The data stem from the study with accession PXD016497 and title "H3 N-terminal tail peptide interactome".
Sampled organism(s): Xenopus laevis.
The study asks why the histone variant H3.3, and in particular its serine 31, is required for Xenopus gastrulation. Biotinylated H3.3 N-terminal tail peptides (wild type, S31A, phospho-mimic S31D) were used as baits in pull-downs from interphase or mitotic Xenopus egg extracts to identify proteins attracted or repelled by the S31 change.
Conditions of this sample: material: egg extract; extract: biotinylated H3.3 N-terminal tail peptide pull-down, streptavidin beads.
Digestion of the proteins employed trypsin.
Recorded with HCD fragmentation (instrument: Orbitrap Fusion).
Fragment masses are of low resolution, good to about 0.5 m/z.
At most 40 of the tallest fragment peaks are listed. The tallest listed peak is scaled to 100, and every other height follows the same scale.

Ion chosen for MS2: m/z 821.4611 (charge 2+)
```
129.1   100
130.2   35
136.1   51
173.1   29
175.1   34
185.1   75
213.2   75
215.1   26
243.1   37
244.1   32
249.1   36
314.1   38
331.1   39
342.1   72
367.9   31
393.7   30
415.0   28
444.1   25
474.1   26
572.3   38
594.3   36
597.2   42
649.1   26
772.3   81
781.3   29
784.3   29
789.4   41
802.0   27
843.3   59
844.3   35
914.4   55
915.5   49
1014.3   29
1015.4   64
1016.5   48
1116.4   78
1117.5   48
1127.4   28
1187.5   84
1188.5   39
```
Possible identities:
- VLELATTAAAEQLGVR | 99%
PTMs: none; Molecular formula: C71H124N20O24; Monoisotopic mass: 1640.9097 Da; Mass error: -1.3 ppm; Intensity explained: 59%; Cleavages seen: 12 of 15; Observed mass: 1640.908 Da; Stretches of unproven order: V1-L2, A10-E11, G14-V15
Matched peaks: y1 175.1; a2 185.1; b2 213.2; a3 314.1; y3 331.1; b3 342.1; y4 444.1; y5 572.3; y12^2+ 594.3; y7 772.3; b8-18 781.3; y8 843.3; y8 iso1 844.3; y9 914.4; y10 1015.4; y10 iso1 1016.5; y11 1116.4; y11 iso1 1117.5; y12 1187.5; y12 iso1 1188.5